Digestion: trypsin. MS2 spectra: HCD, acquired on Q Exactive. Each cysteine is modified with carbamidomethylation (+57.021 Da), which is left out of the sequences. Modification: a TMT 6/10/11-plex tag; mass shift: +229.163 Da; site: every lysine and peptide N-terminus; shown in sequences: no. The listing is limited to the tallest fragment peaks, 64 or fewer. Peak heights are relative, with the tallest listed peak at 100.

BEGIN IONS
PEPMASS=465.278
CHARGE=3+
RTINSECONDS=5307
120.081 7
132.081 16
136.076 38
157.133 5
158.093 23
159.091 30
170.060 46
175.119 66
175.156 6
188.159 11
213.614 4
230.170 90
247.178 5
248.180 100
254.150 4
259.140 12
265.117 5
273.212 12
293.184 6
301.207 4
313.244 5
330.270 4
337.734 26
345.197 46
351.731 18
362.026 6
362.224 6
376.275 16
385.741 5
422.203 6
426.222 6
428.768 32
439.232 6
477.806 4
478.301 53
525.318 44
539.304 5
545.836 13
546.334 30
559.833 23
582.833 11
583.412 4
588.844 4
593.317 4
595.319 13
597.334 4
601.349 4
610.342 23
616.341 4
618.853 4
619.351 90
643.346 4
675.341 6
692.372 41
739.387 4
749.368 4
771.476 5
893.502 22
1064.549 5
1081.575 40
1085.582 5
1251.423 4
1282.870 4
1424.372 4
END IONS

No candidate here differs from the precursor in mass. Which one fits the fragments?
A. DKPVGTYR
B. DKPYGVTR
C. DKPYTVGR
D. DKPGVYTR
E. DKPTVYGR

Answer: D
The number of matched b and y ions is 8 for A, 7 for B, 6 for C, 10 for D and 6 for E.

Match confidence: 0.99
Ion assignments:
175.119 y(1)
439.232 y(3)
595.319 y(5)
692.372 y(6)
525.318 y(7)(2+)
345.197 b(1)
351.731 b(2)(2+)
428.768 b(4)(2+)
478.301 b(5)(2+)
559.833 b(6)(2+)
158.093 y(1)-NH3
259.140 y(2)-NH3
422.203 y(3)-NH3
675.341 y(6)-NH3
601.349 b(7)-H2O(2+)
254.150 int. PGV
136.076 imm Y
230.170 intact tag